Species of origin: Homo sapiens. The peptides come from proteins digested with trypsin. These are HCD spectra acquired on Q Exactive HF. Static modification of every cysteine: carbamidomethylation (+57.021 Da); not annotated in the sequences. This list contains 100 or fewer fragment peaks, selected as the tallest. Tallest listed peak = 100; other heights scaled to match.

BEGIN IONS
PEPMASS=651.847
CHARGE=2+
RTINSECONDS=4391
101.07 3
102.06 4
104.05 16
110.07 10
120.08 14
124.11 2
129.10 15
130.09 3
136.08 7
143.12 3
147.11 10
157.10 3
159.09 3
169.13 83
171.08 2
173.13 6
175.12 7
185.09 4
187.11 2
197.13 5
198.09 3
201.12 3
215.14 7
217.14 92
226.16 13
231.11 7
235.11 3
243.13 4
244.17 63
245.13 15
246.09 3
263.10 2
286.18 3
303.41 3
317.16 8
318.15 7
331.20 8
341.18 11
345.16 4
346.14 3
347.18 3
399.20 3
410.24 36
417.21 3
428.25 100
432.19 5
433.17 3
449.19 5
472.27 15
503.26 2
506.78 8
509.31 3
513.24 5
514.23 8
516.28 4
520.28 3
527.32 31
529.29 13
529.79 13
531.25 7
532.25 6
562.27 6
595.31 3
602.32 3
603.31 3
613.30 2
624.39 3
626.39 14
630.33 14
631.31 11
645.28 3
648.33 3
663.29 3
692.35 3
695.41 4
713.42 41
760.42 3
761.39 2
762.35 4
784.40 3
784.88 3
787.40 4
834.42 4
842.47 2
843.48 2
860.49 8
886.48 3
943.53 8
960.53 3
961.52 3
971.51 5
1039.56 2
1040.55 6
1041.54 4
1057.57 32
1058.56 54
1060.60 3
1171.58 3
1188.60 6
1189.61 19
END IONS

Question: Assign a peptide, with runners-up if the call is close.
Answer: IMN[Ammonia-loss]TFSVVPSPK
Estimated confidence: very likely, 90%
Also possible: none close

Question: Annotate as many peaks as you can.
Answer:
* 147.11 = y1
* 244.17 = y2
* 331.20 = y3
* 428.25 = y4
* 527.32 = y5
* 626.39 = y6
* 713.42 = y7
* 860.49 = y8
* 961.52 = y9
* 1058.56 = y10
* 529.79 = y10(2+)
* 1189.61 = y11
* 595.31 = y11(2+)
* 245.13 = b2
* 129.10 = y1-H2O
* 130.09 = y1-NH3
* 226.16 = y2-H2O
* 410.24 = y4-H2O
* 509.31 = y5-H2O
* 695.41 = y7-H2O
* 842.47 = y8-H2O
* 943.53 = y9-H2O
* 472.27 = y9-H2O(2+)
* 1040.55 = y10-H2O
* 1041.54 = y10-NH3
* 1171.58 = y11-H2O
* 217.14 = a2
* 157.10 = int. PS-CO
* 169.13 = int. VP-CO
* 185.09 = int. PS
* 187.11 = int. SV
* 197.13 = int. VP
* 235.11 = int. FS
* 286.18 = int. SVV
* 346.14 = int. N[Ammonia-loss]TF
* 433.17 = int. N[Ammonia-loss]TFS
* 104.05 = imm. M
* 120.08 = imm. F
* 843.48 = y8-H2O 13C

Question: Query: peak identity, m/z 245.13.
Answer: At m/z 245.13 the ion is b2, which denotes the first 2 residues (IM), charge 1+.